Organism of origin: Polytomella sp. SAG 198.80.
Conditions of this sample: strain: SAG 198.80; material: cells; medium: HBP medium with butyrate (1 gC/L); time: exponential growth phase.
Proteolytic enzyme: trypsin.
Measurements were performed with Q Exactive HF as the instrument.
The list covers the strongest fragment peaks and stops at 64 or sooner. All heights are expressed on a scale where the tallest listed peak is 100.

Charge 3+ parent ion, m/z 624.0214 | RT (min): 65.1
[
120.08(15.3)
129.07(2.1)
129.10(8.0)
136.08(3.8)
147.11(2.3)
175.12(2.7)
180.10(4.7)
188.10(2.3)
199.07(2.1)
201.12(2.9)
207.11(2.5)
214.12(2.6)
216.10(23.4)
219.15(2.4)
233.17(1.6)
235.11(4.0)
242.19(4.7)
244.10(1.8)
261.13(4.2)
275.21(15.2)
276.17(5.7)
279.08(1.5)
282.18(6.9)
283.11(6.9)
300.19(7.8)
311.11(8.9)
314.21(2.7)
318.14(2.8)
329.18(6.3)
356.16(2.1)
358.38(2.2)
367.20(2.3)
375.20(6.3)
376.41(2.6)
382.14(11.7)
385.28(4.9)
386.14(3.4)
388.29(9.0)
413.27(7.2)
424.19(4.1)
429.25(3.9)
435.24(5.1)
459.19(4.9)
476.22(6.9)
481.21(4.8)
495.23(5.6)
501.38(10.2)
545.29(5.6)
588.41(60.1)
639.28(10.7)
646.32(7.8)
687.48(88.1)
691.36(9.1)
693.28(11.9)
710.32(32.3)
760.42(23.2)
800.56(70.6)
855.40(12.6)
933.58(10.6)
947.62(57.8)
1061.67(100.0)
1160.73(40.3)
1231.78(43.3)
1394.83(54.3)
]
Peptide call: TNIM(+15.99)YAVNFLVSLLKK
Est. probability: 99%
Lower-ranked matches: none
Formula: C87H144N20O23S | Calculated mass: 1869.0434 Da | Error: -0.5 ppm | Matched intensity: 87% | Residues the ladder does not order: T1-N2
Matched peaks: y1 147.11; y2 275.21; y3 388.29; y4 501.38; y5 588.41; y6 687.48; y7 800.56; y8 947.62; y9 1061.67; y10 1160.73; y11 1231.78; y12 1394.83; b2 216.10; b3 329.18; b4 476.22; b5 639.28; b6 710.32; y1-H2O 129.10; b2-NH3 199.07; b4-NH3 459.19; b6-CH4SO 646.32; b6-NH3 693.28; a2 188.10; SL internal 201.12; YA-CO internal 207.11; VN internal 214.12; YA internal 235.11; LK internal 242.19; IM(+15.99) internal 261.13; LVS-H2O internal 282.18; M(+15.99)Y-CO internal 283.11; LVS internal 300.19; M(+15.99)Y internal 311.11; SLL internal 314.21; NFL internal 375.20; M(+15.99)YA internal 382.14; LVSL internal 413.27; IM(+15.99)Y internal 424.19; M(+15.99)YAV internal 481.21; IM(+15.99)YA internal 495.23; imm F 120.08; imm Y 136.08